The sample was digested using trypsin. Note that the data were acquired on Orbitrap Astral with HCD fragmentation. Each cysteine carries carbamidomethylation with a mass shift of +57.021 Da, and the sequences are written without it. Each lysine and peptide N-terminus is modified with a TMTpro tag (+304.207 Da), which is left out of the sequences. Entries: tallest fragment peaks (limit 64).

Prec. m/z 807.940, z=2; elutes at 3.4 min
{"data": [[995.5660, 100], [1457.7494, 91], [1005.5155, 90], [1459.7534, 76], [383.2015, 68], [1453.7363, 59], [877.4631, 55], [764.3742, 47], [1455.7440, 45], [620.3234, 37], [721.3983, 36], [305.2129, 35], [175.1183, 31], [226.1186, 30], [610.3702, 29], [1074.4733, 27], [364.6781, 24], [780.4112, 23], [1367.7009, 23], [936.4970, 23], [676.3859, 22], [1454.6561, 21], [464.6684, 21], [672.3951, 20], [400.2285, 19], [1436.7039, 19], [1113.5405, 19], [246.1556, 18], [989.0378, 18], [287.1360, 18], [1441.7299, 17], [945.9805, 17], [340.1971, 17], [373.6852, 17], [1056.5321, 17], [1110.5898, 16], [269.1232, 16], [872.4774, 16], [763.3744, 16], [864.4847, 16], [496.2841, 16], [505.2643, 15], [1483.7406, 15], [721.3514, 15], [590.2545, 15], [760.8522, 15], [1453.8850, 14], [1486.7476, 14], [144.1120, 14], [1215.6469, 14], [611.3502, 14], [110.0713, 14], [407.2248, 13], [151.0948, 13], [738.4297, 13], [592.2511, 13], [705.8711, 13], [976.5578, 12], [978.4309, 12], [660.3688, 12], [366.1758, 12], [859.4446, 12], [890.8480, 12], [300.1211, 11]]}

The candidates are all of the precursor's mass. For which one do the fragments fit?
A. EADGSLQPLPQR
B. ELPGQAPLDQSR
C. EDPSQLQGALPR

(A)

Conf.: secure
Matched peaks:
175.1183,y1
305.2129,intact tag
383.2015,y3-NH3
400.2285,y3
496.2841,y4-NH3
610.3702,y5
620.3234,b3
721.3983,y6-NH3
738.4297,y6
764.3742,b5
859.4446,b6-H2O
877.4631,b6
995.5660,y9
1005.5155,b7
1110.5898,y10
1215.6469,b9